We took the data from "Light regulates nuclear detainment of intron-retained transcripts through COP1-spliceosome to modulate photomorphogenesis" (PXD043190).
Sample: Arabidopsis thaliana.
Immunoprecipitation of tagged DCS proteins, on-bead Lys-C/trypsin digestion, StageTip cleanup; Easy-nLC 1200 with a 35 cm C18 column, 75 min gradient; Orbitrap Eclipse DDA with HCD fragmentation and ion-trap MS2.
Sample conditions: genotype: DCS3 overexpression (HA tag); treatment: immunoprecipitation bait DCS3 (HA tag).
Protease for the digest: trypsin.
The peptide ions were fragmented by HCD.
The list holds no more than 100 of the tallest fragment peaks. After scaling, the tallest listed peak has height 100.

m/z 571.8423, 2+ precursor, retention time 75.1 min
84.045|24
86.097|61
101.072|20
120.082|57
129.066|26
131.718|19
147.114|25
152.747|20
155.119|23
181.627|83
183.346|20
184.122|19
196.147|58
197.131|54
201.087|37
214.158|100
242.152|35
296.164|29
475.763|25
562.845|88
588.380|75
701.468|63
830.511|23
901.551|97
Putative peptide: QLAELAKELK
ID confidence: 0.99
Modified residues: none
Formula: C51H91N13O16
Theoretical neutral mass: 1141.6707 Da
Explained intensity: 59%
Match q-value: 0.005
Neutral mass: 1141.670 Da
Residues the ladder does not order: Q1-L2, A6-L9
Identified fragments: a2+ (214.158), y8+ (901.551), precursor-H2O++ (562.845), y5+ (588.380), y6+ (701.468), L/I immonium (86.097), b2+ (242.152), b3-NH3+ (296.164), y1+ (147.114), E-H2O immonium (84.045), y7+ (830.511), a1+ (101.072)